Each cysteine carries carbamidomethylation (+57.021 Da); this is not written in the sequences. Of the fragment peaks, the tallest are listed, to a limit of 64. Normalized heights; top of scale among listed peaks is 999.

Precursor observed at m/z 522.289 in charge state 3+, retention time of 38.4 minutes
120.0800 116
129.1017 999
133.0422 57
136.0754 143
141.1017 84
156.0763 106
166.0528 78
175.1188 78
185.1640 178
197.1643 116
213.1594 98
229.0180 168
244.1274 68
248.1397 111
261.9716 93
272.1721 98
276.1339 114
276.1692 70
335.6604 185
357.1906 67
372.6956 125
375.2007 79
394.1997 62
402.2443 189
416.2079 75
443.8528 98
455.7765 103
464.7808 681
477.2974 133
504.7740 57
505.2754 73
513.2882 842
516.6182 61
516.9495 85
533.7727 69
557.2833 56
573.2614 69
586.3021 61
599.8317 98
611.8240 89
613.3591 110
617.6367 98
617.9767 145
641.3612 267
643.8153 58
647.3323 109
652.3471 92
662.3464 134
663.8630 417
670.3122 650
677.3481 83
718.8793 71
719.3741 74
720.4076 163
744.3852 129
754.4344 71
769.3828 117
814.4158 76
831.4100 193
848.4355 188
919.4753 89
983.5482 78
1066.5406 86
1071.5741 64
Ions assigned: 156.0763: y1, 848.4355: y8, 919.4753: y9, 1066.5406: y10, 533.7727: y10^2, 611.8240: y12^2, 662.3464: y13^2, 718.8793: y14^2, 831.4100: y8-NH3, 416.2079: y8-NH3^2, 516.6182: precursor-NH3^3, 120.0800: imm. F, 516.9495: precursor-NH3^3 13C
Matches:
1) KLTGVFAPRPSTGPH (0.90)
Modified residues: none
Chemical formula: C71H113N21O19
Explained intensity: 14%
Bond coverage: 7 of 14
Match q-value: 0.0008
Neutral mass: 1563.845 Da

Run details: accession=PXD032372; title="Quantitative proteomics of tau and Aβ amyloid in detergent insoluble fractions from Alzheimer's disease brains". Organism(s): Homo sapiens. The proteins underwent Lys-N digestion. Instrument: Orbitrap Eclipse, HCD.